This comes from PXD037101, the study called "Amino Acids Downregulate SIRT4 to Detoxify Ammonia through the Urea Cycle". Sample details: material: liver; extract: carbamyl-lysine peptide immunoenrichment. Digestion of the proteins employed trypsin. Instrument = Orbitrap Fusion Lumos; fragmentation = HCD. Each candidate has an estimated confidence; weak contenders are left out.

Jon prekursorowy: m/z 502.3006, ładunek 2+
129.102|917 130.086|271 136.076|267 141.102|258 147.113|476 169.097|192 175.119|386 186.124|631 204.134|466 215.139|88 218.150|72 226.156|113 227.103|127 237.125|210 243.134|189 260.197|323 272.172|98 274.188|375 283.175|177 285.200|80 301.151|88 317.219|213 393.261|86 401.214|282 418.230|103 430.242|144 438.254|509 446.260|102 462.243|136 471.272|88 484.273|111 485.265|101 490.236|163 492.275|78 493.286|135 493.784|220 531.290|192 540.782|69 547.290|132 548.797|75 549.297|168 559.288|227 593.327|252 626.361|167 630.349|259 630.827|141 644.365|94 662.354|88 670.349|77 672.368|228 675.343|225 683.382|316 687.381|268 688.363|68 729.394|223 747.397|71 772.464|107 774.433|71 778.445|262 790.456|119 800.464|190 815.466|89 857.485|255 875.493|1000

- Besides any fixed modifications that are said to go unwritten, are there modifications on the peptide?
  Yes - carbamidomethylation on K3.

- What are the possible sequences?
  KPK(cam)FELGK (90%)

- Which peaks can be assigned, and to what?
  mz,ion
129.10,y(1)-H2O
130.09,y(1)-NH3
147.11,y(1)
186.12,y(2)-H2O
204.13,y(2)
226.16,b(2)
317.22,y(3)
393.26,b(3)-H2O
430.24,int. PK(cam)F
438.25,y(7)++
446.26,y(4)
493.78,p-NH3++
559.29,int. PK(cam)FE
593.33,y(5)
670.35,b(5)-NH3
672.37,int. PK(cam)FEL
687.38,b(5)
729.39,int. PK(cam)FELG
778.45,y(6)
800.46,b(6)
857.49,b(7)
875.49,y(7)

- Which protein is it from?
  Small ribosomal subunit protein eS1 (Rps3a, P97351), residues 220 to 227 (not unique: other genes encoding it, 1).

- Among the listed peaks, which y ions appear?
  y1, y2, y3, y4, y5, y6 and y7.

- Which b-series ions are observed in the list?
  b2, b5, b6 and b7.